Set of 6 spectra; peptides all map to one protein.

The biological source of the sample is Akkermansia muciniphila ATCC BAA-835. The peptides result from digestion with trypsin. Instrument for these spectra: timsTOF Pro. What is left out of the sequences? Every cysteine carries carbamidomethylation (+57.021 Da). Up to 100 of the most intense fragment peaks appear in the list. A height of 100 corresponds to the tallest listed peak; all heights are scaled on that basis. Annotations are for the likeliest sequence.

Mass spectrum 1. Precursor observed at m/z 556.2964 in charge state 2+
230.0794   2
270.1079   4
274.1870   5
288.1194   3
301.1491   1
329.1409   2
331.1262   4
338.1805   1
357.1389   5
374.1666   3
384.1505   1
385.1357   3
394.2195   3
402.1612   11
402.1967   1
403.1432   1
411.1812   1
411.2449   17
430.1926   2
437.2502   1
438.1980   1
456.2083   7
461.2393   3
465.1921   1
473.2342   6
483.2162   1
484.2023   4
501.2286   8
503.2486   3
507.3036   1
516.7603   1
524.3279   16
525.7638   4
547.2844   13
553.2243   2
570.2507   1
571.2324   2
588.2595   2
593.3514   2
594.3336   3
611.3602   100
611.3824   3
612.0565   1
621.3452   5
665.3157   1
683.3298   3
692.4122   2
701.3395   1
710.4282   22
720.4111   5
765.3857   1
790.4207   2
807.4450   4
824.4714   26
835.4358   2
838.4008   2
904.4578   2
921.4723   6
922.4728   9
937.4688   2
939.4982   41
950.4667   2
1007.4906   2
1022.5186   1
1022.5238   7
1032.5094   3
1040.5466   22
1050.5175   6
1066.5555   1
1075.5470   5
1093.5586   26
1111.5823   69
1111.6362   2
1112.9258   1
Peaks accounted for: y2 (274.19), y3 (411.24), y4 (524.33), y5 (611.36), y6 (710.43), y7 (824.47), y8 (939.50), y9 (1040.55), b3 (288.12), b4 (402.16), b5 (501.23), b6 (588.26), b7 (701.34), b8 (838.40), b9 (937.47), y3-NH3 (394.22), y4-NH3 (507.30), y5-H2O (593.35), y5-NH3 (594.33), y6-H2O (692.41), y7-NH3 (807.45), y8-NH3 (922.47), b3-H2O (270.11), b4-H2O (384.15), b4-NH3 (385.14), b5-H2O (483.22), b5-NH3 (484.20), b6-H2O (570.25), b6-NH3 (571.23), b7-H2O (683.33), a4 (374.17), a5 (473.23), precursor-H2O 2+ (547.28), precursor (1111.58), internal-NVS (301.15), internal-TDN (331.13), internal-SLH (338.18), internal-TDNV (430.19), internal-VSLH (437.25)
Plausible peptides:
#1 ATDNVSLHVR: confident, 99%

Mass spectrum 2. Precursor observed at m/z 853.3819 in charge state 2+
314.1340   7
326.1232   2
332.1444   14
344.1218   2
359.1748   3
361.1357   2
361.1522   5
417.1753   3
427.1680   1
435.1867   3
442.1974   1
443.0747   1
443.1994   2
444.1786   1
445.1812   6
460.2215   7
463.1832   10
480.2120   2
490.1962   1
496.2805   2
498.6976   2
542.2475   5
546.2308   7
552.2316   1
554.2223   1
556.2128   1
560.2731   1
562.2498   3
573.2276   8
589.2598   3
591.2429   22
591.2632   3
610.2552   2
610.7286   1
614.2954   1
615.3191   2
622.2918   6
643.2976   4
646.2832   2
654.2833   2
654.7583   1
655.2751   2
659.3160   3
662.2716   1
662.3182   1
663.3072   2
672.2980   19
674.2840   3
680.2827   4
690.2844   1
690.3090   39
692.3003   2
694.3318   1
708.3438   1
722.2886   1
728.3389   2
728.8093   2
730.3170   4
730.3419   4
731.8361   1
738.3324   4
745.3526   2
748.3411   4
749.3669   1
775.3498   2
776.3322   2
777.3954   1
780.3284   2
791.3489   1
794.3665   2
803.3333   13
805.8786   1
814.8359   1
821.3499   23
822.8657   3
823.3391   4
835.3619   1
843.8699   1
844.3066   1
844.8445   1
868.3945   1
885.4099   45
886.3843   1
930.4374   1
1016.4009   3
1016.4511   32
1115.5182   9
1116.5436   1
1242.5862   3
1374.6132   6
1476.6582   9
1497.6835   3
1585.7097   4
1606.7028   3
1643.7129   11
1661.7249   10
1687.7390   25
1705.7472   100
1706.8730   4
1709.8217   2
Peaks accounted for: y4 (445.18), y5 (546.23), y6 (659.32), y8 (885.41), y9 (1016.45), y10 (1115.52), y11 2+ (622.29), y12 (1374.61), y13 2+ (738.33), b3 (332.14), b4 (463.18), b5 (591.24), b6 (690.31), b7 (821.35), b3-H2O (314.13), b5-H2O (573.23), b6-H2O (672.30), b7-H2O (803.33), a4 (435.19), a6 (662.32), precursor (1705.75), internal-MQV (359.17), internal-TMQ (361.15), internal-TMQV (460.22), internal-ETMQ (490.20)
Plausible peptides:
#1 TETMQVMPELTMASH: confident, 99%

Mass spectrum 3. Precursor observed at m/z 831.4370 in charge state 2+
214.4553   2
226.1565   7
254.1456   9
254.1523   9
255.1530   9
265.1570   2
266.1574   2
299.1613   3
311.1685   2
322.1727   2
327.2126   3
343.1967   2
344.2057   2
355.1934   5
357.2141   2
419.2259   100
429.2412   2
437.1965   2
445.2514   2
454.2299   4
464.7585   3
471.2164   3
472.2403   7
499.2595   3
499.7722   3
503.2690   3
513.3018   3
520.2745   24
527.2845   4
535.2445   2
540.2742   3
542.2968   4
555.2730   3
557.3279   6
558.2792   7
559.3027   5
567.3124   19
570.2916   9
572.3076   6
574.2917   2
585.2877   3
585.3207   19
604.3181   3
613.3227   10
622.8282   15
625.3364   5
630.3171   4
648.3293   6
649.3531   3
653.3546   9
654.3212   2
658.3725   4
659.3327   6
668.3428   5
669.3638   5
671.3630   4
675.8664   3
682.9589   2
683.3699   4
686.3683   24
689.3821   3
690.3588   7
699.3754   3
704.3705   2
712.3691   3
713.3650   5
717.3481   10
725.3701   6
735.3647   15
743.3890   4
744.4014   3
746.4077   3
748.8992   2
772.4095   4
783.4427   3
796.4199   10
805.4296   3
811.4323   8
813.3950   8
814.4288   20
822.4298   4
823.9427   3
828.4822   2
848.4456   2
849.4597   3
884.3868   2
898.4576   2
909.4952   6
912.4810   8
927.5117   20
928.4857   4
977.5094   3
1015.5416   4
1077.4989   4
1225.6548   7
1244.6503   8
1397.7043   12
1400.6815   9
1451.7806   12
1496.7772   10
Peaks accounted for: y2 (265.16), y3 (322.17), y4 (419.23), y5 (520.27), y6 (648.33), y7 (735.36), y8 (848.45), b5 (472.24), b6 (585.32), b7 (686.37), b8 (743.39), b9 (814.43), b10 (927.51), b15 (1397.70), b16 (1496.78), y6-H2O (630.32), y7-H2O (717.35), b5-H2O (454.23), b6-H2O (567.31), b8-H2O (725.37), b9-H2O (796.42), b10-H2O (909.50), b13-H2O (1225.65), a6 (557.33), a7 (658.37), precursor-H2O 2+ (822.43), internal-LTGA (343.20), internal-TPGV (355.19)
Plausible peptides:
#1 AGIETLTGALSQTPGVF: confident, 99%

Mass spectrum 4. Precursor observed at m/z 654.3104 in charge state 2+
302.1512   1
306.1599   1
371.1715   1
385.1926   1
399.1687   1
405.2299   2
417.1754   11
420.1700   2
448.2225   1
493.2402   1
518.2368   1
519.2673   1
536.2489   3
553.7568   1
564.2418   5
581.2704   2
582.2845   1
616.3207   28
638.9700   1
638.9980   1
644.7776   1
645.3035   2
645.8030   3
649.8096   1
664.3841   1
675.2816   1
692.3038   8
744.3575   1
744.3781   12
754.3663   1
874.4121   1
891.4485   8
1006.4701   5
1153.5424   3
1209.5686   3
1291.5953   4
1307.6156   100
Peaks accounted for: y2 (306.16), y3 (405.23), y4 (519.27), y5 (616.32), y6 (744.38), y7 (891.45), y8 (1006.47), y9 (1153.54), b3 (302.15), b4 (417.18), b5 (564.24), b6 (692.30), y7-NH3 (874.41), b4-H2O (399.17), b6-NH3 (675.28), a5 (536.25), precursor-H2O 2+ (645.30), precursor-NH3 2+ (645.80), precursor (1307.62)
Plausible peptides:
#1 PGFDFQPNVMR: confident, 99%

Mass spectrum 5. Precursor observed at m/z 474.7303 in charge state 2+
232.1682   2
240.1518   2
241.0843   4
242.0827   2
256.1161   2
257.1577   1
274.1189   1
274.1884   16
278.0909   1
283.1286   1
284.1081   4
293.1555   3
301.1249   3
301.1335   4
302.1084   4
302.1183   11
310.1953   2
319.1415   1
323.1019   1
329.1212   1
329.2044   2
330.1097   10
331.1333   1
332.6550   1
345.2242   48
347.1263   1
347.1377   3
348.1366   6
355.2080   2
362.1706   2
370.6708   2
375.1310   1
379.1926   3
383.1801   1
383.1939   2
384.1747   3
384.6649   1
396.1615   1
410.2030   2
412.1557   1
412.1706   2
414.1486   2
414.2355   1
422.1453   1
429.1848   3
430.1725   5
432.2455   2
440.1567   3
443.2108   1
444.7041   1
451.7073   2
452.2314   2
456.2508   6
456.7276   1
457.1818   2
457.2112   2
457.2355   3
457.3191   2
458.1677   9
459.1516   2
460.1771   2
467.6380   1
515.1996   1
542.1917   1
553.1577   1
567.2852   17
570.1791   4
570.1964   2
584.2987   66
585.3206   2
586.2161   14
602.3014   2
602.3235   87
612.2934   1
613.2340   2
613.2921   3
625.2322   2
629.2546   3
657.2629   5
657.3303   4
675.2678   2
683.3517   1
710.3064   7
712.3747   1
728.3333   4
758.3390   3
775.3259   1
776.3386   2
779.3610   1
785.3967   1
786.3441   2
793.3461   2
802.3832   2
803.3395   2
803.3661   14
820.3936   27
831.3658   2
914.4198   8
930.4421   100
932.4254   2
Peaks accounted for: y2 (274.19), y3 (345.22), y5 (602.32), y6 (820.39), b2 (347.14), b5 (675.27), y2-NH3 (257.16), y4-H2O (456.25), y4-NH3 (457.24), y5-NH3 2+ (293.16), y6-H2O (802.38), y6-NH3 (803.37), b2-H2O (329.12), b2-NH3 (330.11), b3-H2O (457.18), b3-NH3 (458.17), b4-H2O (586.22), b5-H2O (657.26), a2 (319.14)
Plausible peptides:
#1 QW(diox)QEAVR: probable, 90%

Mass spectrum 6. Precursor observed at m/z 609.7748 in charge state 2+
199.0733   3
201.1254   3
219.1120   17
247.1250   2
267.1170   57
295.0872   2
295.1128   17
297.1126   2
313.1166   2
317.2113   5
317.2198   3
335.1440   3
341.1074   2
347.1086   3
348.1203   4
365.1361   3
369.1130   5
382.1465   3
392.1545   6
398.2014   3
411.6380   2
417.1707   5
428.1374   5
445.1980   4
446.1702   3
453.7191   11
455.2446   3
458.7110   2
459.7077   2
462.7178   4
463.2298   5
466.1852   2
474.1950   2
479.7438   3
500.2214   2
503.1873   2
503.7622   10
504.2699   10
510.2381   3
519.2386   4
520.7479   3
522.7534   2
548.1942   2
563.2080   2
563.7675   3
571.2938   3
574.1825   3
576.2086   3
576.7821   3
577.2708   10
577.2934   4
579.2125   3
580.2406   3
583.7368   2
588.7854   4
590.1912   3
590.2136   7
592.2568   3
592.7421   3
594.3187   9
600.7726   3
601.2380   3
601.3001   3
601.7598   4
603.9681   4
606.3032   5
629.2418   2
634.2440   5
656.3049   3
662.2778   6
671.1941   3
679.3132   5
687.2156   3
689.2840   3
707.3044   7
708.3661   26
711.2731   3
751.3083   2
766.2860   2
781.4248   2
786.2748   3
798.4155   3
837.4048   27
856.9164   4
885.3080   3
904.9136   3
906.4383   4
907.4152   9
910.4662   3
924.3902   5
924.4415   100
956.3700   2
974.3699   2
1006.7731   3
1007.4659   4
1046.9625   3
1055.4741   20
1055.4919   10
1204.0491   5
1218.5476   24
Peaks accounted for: y3 (317.22), y5 (594.32), y6 (708.37), y7 (837.40), y8 (924.44), y8 2+ (462.72), y9 (1055.47), b2 (295.11), b3 (382.15), y2-NH3 (201.13), y5-NH3 (577.29), y8-H2O (906.44), y8-NH3 (907.42), y8-H2O 2+ (453.72), y9-H2O 2+ (519.24), b7-NH3 (885.31), a2 (267.12), precursor-H2O 2+ (600.77), precursor (1218.55), internal-MSE (348.12), internal-NNY (392.15)
Plausible peptides:
#1 YMSENNYVAK: confident, 99%

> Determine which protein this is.
TonB-dependent receptor (Amuc_1684, B2UM58).

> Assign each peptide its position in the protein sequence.
TETMQVMPELTMASH (41-55), AGIETLTGALSQTPGVF (79-95), QWQEAVR (244-250), PGFDFQPNVMR (334-344), YMSENNYVAK (375-384), ATDNVSLHVR (624-633).

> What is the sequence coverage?
The peptides include 70 of the 668 residues of the protein (10%).